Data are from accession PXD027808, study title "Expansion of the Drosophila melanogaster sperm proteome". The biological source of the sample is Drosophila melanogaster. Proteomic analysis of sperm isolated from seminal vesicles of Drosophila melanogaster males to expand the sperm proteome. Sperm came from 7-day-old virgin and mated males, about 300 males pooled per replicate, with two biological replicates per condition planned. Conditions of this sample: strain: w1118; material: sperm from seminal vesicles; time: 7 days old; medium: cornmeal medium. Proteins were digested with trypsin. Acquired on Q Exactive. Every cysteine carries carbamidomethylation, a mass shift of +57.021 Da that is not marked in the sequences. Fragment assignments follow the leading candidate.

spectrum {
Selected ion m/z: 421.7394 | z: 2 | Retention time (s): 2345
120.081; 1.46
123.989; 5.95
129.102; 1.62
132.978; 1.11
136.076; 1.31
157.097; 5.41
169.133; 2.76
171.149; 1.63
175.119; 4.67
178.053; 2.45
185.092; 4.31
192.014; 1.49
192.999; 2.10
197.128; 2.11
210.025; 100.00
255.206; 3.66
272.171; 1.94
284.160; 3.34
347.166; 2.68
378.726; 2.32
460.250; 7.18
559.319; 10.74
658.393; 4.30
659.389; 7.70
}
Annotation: a2 (157.097), y1 (175.119), b2 (185.092), b3 (284.160), y3 (347.166), y4 (460.250), y5 (559.319), y6 (658.393)
Candidate sequences:
1) SPVVLGDR (99%)
Modifications: none | Theoretical neutral mass: 841.4658 Da | Precursor mass error: -1.8 ppm | Matched intensity: 23% | Backbone bonds with an ion: 5 of 7 | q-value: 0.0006 | Observed mass: 841.464 Da | Residues whose order the peaks leave open: S1-P2, G6-D7